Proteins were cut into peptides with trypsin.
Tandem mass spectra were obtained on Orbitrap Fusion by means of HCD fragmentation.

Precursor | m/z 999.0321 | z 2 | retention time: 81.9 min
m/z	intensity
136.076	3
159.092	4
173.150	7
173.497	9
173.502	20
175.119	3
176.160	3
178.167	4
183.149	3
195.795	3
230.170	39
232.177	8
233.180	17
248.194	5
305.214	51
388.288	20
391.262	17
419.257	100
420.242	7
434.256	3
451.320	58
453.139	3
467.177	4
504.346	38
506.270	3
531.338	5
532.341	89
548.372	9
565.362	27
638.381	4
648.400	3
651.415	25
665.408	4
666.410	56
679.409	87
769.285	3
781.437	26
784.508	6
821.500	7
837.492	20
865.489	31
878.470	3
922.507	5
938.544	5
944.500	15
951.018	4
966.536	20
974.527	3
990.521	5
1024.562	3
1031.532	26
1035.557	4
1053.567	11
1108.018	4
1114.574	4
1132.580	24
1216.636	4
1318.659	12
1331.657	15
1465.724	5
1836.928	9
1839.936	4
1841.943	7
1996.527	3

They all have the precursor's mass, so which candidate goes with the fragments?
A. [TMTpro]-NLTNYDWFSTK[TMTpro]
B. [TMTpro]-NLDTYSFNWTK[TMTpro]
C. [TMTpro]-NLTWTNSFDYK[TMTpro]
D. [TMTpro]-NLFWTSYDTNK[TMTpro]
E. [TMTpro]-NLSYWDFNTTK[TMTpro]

Selected: D, [TMTpro]-NLFWTSYDTNK[TMTpro]. Number of matched b and y ions: 4 for A, 4 for B, 4 for C, 17 for D and 4 for E.

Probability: 0.99
Peak labels: 136.076: Y immonium | 159.092: W immonium | 305.214: tag ion | 391.262: a1 | 419.257: b1 | 451.320: y1 | 467.177: int TSYD | 504.346: a2 | 532.341: b2 | 565.362: y2 | 648.400: y3-H2O | 651.415: a3 | 666.410: y3 | 679.409: b3 | 781.437: y4 | 837.492: a4 | 865.489: b4 | 938.544: a5 | 944.500: y5 | 966.536: b5 | 990.521: precursor-NH3²⁺ | 1031.532: y6 | 1035.557: b6-H2O | 1053.567: b6 | 1114.574: y7-H2O | 1132.580: y7 | 1216.636: b7 | 1318.659: y8 | 1331.657: b8 | 1465.724: y9